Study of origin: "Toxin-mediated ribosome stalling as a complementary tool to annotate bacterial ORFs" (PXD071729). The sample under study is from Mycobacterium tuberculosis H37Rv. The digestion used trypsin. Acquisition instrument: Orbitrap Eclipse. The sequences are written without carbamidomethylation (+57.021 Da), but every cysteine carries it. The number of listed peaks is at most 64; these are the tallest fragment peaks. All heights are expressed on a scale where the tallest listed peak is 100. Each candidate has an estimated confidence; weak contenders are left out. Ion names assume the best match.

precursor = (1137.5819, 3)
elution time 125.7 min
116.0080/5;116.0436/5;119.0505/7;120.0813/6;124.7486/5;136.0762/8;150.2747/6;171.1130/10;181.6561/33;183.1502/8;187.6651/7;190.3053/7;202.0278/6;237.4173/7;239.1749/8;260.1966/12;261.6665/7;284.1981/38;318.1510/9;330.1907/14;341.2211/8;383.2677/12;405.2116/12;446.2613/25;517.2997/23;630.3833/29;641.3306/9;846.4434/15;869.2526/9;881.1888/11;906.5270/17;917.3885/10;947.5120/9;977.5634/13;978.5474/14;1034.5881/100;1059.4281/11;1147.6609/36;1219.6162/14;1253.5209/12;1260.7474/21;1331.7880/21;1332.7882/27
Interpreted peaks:
136.0762	Imm-Y
171.1130	b2
260.1966	y2
284.1981	b3
341.2211	int ALVG
383.2677	b4
405.2116	int LGAY
446.2613	y4
517.2997	y5
630.3833	y6
846.4434	b9
906.5270	y8
977.5634	y9
1034.5881	y10
1147.6609	y11
1253.5209	b12
1260.7474	y12
1331.7880	y13
1332.7882	y13 isotope
Call: VALVGDAGYCCSPLSGQGTSVALLGAYILAGELK, good, 90%
Precursor mass error: -0.7 ppm
Share of listed intensity explained: 66%
Bond coverage: 15 of 33
Source protein: Uncharacterized protein Rv1260 (Rv1260, P9WM51)
Location: 284-317
Species: Mycobacterium tuberculosis